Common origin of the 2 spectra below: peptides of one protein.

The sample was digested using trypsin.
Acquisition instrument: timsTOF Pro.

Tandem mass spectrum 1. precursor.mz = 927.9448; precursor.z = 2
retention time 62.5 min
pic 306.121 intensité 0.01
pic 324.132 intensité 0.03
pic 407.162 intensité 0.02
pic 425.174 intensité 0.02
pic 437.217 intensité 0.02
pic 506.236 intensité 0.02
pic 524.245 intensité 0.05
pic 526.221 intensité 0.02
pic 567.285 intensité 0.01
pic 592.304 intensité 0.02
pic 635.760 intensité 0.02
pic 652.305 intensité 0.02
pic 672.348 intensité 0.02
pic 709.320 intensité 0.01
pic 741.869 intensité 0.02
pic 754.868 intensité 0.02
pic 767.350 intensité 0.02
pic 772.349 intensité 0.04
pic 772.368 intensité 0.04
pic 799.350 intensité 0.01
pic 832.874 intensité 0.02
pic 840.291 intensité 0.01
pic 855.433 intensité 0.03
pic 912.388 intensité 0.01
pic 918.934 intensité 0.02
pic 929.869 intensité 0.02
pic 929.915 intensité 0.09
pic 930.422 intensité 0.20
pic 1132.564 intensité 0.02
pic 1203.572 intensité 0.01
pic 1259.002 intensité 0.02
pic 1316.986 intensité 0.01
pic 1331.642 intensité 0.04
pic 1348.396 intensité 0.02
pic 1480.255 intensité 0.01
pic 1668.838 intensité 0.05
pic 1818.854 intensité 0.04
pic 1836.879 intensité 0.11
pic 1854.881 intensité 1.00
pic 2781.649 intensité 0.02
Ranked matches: {"ADHTVQGYQIAAYFDR": "99%"}
Peaks accounted for:
- 306.121: b3-18
- 324.132: b3
- 407.162: b4-18
- 425.174: b4
- 437.217: y3
- 506.236: b5-18
- 524.245: b5
- 652.305: b6
- 709.320: b7
- 855.433: y7
- 918.934: parent-18(2+)
- 1203.572: y10
- 1331.642: y11
- 1668.838: y14
- 1854.881: parent

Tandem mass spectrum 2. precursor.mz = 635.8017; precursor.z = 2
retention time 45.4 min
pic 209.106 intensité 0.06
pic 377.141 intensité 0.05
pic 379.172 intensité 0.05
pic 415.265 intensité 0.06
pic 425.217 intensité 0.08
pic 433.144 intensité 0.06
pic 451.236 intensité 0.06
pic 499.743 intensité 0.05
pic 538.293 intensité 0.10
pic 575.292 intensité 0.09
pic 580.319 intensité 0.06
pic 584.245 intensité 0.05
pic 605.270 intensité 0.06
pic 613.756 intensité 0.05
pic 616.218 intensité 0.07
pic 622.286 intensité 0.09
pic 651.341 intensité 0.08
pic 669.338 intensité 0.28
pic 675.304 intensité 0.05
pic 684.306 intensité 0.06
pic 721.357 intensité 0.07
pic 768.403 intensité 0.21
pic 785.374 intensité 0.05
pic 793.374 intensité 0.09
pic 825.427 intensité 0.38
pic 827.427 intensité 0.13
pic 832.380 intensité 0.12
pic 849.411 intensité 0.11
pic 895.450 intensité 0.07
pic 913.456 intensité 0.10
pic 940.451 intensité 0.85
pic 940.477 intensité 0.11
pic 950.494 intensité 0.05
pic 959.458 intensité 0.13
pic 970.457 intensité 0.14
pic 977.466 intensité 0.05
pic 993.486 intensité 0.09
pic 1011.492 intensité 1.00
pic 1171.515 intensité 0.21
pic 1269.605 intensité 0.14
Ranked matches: {"VC[Carbamidomethyl]ADGVMLSYR": "99%"}
Peaks accounted for:
- 425.217: y3
- 538.293: y4
- 584.245: b6-18
- 669.338: y5
- 768.403: y6
- 825.427: y7
- 940.451: y8
- 993.486: y9-18
- 1011.492: y9
- 1171.515: y10

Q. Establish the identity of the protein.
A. Vitellogenin-2-like (LOC116055327, A0A8D0B0Y1, Sander lucioperca).